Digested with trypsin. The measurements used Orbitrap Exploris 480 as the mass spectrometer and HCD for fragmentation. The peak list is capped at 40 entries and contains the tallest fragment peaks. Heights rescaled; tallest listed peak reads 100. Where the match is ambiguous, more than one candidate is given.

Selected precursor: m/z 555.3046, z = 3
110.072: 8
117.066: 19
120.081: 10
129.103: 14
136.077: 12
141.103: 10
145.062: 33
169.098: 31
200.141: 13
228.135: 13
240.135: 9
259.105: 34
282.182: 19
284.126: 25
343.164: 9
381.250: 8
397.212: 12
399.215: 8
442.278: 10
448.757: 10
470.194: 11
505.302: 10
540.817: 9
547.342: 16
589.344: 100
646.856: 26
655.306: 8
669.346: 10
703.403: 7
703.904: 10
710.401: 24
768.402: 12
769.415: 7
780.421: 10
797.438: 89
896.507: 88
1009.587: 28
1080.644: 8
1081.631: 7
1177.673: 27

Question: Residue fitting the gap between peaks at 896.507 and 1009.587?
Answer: Subtraction gives 113.080, which matches the residue mass of leucine or isoleucine (L/I) (113.084).

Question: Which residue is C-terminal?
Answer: Lysine (K)

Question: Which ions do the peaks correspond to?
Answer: 547.342 (y4), 710.401 (y5 +Y), 797.438 (y6 +S), 399.215 (y6++), 896.507 (y7 +V), 448.757 (y7++), 1009.587 (y8 +I), 505.302 (y8++), 1080.644 (y9 +A), 540.817 (y9++), 1177.673 (y10 +P), 589.344 (y10++), 646.856 (y11++ +D), 703.403 (y12++ +L), 145.062 (b2 +SG), 259.105 (b3 +N), 655.306 (b7), 768.402 (b8 +I), 129.103 (y1-H2O), 780.421 (y6-NH3), 470.194 (b5-NH3), 117.066 (a2), 141.103 (internal PA-CO), 169.098 (internal PA), 200.141 (internal NL-CO), 228.135 (internal NL), 282.182 (internal PAI), 284.126 (internal DPA), 343.164 (internal NLD), 381.250 (internal PAIV), 397.212 (internal LDPA), 136.077 (imm Y), 703.904 (y12++ M+1)

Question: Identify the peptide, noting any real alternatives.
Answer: SGNLDPAIVSYIMRK
ID confidence: 99%

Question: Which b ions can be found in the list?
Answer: b2, b3, b7 and b8.

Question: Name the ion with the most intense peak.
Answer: m/z: 589.344 | Ion: y10++ | Description: the last 10 residues (PAIVSYIMRK), charge 2+

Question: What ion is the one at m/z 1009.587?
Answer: m/z 1009.587 corresponds to y8, i.e. the last 8 residues (IVSYIMRK), charge 1+.

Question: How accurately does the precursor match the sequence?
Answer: The calculated m/z equals 555.2994; accordingly, the error equals +9.4 ppm.